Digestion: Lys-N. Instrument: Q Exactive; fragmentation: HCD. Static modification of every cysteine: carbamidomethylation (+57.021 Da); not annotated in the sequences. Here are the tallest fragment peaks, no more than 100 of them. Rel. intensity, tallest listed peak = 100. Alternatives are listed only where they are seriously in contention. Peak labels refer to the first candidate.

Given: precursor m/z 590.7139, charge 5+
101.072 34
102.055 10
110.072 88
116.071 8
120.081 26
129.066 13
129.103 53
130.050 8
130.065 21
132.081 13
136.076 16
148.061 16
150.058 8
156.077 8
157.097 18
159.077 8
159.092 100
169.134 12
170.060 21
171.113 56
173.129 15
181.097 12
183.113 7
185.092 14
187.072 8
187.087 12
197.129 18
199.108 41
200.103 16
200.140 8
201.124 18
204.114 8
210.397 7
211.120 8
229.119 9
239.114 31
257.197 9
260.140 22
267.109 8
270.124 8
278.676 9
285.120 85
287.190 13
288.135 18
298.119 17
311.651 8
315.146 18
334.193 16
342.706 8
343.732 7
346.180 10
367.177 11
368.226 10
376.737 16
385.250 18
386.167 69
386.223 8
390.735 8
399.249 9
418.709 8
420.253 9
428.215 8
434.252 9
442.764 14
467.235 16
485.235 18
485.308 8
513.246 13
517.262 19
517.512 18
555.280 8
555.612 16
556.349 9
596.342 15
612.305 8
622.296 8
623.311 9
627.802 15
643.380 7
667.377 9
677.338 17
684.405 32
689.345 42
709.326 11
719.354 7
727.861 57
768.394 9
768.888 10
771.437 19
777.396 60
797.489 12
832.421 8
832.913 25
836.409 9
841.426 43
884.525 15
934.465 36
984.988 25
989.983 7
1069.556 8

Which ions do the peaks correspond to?
ion	m/z
y1	148.061
y2	285.120
y3	386.167
y4	485.235
y5	622.296
y5²⁺	311.651
y6	709.326
y11²⁺	627.802
y12²⁺	677.338
y13²⁺	727.861
y14²⁺	777.396
y15²⁺	841.426
y16²⁺	934.465
y16³⁺	623.311
y17²⁺	984.988
y18³⁺	689.345
b2	257.197
b2²⁺	129.103
b4	485.308
b5	556.349
b5²⁺	278.676
b6	684.405
b6²⁺	342.706
b7	797.489
b7²⁺	399.249
b8	884.525
b8²⁺	442.764
y1-H2O	130.050
y2-H2O	267.109
y13-NH3²⁺	719.354
y14-H2O²⁺	768.394
y14-NH3²⁺	768.888
y15-H2O²⁺	832.421
y15-NH3²⁺	832.913
b6-NH3	667.377
b6-NH3²⁺	334.193
b7-NH3²⁺	390.735
b8-NH3²⁺	434.252
internal-VG	157.097
internal-AS	159.077
internal-PT-CO	171.113
internal-LS-CO	173.129
internal-PT-H2O	181.097
internal-LS-H2O	183.113
internal-SP	185.092
internal-DA	187.072
internal-PT	199.108
internal-AQ	200.103
internal-LS	201.124
internal-TH-CO	211.120
internal-LD	229.119
internal-TH	239.114
internal-TW-CO	260.140
internal-TW-H2O	270.124
internal-TW	288.135
internal-WQ	315.146
internal-LDAQ	428.215
internal-PTWQ	513.246
immonium Q	101.072
immonium E	102.055
immonium H	110.072
immonium F	120.081
immonium W	159.092

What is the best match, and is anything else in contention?
KKLDAQLSPTWQVTVGRNFASHVTHE
Chance of being right: 0.99
Competing matches: -

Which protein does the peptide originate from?
Dynein light chain (A0A1I8FXY0), residues 110 to 135; number of other genes with the same peptide: 2.